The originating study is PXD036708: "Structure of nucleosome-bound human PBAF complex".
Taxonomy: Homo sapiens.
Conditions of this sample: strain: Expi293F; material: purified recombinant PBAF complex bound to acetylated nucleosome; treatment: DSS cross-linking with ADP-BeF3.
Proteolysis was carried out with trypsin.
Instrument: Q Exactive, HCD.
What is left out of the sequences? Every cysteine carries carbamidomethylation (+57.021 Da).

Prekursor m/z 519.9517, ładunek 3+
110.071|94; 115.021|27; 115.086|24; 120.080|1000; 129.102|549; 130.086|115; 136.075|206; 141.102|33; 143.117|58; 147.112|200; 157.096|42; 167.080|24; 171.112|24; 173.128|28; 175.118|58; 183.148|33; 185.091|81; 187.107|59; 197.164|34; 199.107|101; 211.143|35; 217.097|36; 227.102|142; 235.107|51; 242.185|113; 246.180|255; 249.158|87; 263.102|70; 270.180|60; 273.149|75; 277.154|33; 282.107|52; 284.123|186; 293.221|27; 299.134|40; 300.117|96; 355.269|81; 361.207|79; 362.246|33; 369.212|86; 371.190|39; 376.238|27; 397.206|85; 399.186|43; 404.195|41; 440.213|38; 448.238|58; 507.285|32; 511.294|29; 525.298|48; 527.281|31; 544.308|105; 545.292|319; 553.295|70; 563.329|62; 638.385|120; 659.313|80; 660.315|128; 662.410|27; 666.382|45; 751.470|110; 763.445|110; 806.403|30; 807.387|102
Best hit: LKIPEGLFDPSN(+0.98)VK - very high, 99%
Chemical formula: C72H116N16O22 | Theoretical neutral mass: 1556.8450 Da | Explained intensity: 73% | Bonds covered: 10 of 13 | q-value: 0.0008 | Precursor neutral mass: 1556.833 Da
Fragment annotation:
147.112: y1 +K
246.180: y2 +V
361.207: y3 +N(+0.98)
448.238: y4 +S
545.292: y5 +P
273.149: y5 2+
660.315: y6 +D
807.387: y7 +F
404.195: y7 2+
242.185: b2 +LK
355.269: b3 +I
638.385: b6 +PEG
751.470: b7 +L
376.238: b7 2+
507.285: b9 2+ +FD
129.102: y1-H2O
130.086: y1-NH3
527.281: y5-H2O
143.117: internal GL-CO
157.096: internal PS-CO
167.080: internal PS-H2O
171.112: internal GL
183.148: internal IP-CO
185.091: internal PS
199.107: internal PE-CO
211.143: internal IP
227.102: internal PE
235.107: internal FD-CO
263.102: internal FD
282.107: internal DPS-H2O
284.123: internal PEG
300.117: internal DPS
397.206: internal IPEG
399.186: internal PSN(+0.98)V
120.080: imm F